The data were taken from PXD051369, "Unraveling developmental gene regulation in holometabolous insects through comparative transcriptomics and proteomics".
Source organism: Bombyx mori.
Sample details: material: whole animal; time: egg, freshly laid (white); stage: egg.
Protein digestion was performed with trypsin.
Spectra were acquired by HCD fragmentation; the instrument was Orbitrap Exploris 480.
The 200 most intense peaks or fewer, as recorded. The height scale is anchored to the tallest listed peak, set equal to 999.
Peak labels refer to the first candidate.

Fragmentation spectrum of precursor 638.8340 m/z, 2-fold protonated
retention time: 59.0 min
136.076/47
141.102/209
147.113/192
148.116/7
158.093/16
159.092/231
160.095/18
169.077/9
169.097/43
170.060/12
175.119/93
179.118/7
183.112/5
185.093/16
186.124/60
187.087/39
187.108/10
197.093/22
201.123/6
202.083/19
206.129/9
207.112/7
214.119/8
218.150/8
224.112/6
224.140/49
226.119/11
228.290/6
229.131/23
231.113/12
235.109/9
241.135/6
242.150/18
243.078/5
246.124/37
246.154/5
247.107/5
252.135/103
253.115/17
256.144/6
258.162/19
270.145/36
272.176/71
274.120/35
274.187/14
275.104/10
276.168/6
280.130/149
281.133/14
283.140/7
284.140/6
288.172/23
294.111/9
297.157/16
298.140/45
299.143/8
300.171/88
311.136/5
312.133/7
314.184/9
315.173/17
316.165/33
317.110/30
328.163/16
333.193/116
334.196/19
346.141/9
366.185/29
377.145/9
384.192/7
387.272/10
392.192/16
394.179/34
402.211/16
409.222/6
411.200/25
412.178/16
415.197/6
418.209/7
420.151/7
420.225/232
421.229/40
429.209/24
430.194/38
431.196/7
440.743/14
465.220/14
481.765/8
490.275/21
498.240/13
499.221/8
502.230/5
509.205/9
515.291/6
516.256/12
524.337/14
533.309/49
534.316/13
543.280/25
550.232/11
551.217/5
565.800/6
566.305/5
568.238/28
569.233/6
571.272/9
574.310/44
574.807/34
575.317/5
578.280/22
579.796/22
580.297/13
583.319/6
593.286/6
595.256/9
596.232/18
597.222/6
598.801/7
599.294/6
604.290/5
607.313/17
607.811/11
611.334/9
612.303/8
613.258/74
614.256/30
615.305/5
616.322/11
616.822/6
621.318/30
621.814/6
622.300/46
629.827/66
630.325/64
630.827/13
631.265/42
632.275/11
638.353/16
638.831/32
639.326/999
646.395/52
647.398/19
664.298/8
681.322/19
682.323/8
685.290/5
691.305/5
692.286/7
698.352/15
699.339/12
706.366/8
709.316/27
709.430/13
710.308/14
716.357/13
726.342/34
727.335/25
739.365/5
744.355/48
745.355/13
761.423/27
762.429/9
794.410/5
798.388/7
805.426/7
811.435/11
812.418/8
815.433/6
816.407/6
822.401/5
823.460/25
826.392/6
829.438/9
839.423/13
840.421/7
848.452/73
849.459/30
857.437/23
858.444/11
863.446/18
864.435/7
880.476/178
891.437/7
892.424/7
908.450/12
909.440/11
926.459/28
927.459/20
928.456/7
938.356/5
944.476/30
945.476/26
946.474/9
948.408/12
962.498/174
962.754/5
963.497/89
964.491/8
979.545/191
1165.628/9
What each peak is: 420.225 y3+, 159.092 W immonium, 147.113 y1+, 962.498 y8+, 333.193 y2+, 963.497 y8+ iso1, 613.258 b5-H2O+, 848.452 y7+, 629.827 prec-H2O++, 630.325 prec-H2O++ iso1, 646.395 y5+, 533.309 y4+, 744.355 b6+, 298.140 b2-NH3+, 574.310 y9++, 631.265 b5+, 421.229 y3+ iso1, 430.194 int. NSDL, 246.124 int. SW-CO, 274.120 int. SW, 574.807 y9++ iso1, 726.342 b6-H2O+, 316.165 y2-NH3+, 638.831 prec++, 849.459 y7+ iso1, 944.476 b8+, 614.256 b5-H2O+ iso1, 317.110 int. NSD, 926.459 b8-H2O+, 761.423 y6+, 945.476 b8+ iso1, 411.200 b3-H2O+, 727.335 b6-NH3+, 429.209 b3+, 857.437 b7+, 927.459 b8-H2O+ iso1, 334.196 y2+ iso1, 202.083 int. NS, 647.398 y5+ iso1, 160.095 W immonium iso1, 297.157 b2-H2O+, 402.211 y3-H2O+, 839.423 b7-H2O+, 534.316 y4+ iso1, 716.357 a6+, 745.355 b6+ iso1, 630.827 prec-H2O++ iso2, 858.444 b7+ iso1, 946.474 b8+ iso2, 762.429 y6+ iso1, 829.438 a7+, 499.221 b4-NH3+, 299.143 b2-NH3+ iso1, 148.116 y1+ iso1, 431.196 int. NSDL iso1, 840.421 b7-H2O+ iso1, 928.456 b8-H2O+ iso2, 201.123 int. IS, 565.800 y9-NH3++, 566.305 y9-NH3++ iso1, 502.230 int. K(cam)NSD, 183.112 int. IS-H2O
Best candidate: EK(cam)NSDLISWK
Chance of being right: 0.75
Precursor neutral mass: 1275.653 Da